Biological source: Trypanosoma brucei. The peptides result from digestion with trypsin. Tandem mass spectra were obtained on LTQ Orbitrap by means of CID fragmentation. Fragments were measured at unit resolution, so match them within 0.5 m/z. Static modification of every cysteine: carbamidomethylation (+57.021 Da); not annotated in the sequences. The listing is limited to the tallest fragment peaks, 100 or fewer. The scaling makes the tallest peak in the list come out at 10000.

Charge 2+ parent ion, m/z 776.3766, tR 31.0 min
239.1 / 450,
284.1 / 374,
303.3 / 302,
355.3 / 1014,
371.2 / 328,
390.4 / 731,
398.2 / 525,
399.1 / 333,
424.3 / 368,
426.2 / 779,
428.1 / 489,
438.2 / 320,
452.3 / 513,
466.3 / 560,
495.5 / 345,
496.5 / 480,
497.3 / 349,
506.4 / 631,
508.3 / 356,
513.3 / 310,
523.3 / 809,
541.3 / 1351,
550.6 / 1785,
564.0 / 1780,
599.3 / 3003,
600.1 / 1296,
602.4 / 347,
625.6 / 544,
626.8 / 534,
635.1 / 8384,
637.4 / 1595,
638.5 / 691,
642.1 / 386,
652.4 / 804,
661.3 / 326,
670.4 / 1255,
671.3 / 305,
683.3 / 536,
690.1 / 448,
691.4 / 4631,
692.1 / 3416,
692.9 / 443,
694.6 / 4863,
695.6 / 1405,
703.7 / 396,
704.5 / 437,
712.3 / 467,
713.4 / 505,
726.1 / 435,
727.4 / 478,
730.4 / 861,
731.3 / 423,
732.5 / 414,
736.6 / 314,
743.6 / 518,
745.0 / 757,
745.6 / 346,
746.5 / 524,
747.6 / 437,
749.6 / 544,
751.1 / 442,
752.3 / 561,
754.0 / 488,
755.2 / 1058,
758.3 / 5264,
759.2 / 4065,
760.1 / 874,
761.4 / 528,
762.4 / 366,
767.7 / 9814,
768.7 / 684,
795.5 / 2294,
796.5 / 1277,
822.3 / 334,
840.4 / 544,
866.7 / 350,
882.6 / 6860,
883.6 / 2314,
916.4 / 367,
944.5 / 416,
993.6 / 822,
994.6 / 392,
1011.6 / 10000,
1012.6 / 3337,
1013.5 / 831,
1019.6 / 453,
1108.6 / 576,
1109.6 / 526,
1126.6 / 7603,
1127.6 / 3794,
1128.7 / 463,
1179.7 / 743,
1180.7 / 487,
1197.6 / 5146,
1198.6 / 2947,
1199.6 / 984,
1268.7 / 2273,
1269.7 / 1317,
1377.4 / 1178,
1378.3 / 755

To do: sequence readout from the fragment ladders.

The precursor is at m/z 776.3766, its charge is 2+, and its neutral mass is 1550.739 Da.

We read the y series from the C-terminus, starting from water plus a proton (19.018):
y2 303.3: +284.3 = tentatively F + H, or H + M(+15.99), or K/Q + R, order unknown
y3 390.4: +87.1 = S
y4 550.6: +160.2 = C(+57.02)
y5 637.4: +86.8 = S
y6 694.6: +57.2 = G
y7 795.5: +100.9 = T
y8 882.6: +87.1 = S
y9 1011.6: +129.0 = E
y10 1126.6: +115.0 = D
y11 1197.6: +71.0 = A
y12 1268.7: +71.1 = A
Spacing between the final y ion and MH+: 283.0 = tentatively P + W, order unknown

Reading from the N-terminal end, the b series starts at a proton (1.007):
b? 355.3: +354.3 = residues not identified by this step
b? 541.3: +186.0 = tentatively W, or A + D, or E + G, or S + V, order unknown
b? 670.4: +129.1 = E

Combined: <283.0>AADESTGSCS<284.3>. These steps give only the mass of each gap.

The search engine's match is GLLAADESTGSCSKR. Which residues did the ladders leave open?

- GLL: calculated 283.190, observed 283.0
- KR: calculated 284.196, observed 284.3
Peptide mass: 1550.736 Da (calculated).

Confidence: confident, 99%
Fragment matches: 303.3 -> y2; 355.3 -> b4; 390.4 -> y3; 506.4 -> y9^2; 513.3 -> a6; 523.3 -> b6-H2O; 541.3 -> b6; 550.6 -> y4; 564.0 -> y10^2; 599.3 -> y11^2; 635.1 -> y12^2; 637.4 -> y5; 638.5 -> y5 isotope; 652.4 -> b7-H2O; 670.4 -> b7; 671.3 -> b7 isotope; 691.4 -> y13^2; 694.6 -> y6; 695.6 -> y6 isotope; 767.7 -> precursor-H2O^2; 795.5 -> y7; 796.5 -> y7 isotope; 840.4 -> b9-H2O; 882.6 -> y8; 883.6 -> y8 isotope; 993.6 -> y9-H2O; 1011.6 -> y9; 1012.6 -> y9 isotope; 1108.6 -> y10-H2O; 1126.6 -> y10; 1127.6 -> y10 isotope; 1179.7 -> y11-H2O; 1180.7 -> y11-H2O isotope; 1197.6 -> y11; 1198.6 -> y11 isotope; 1268.7 -> y12; 1269.7 -> y12 isotope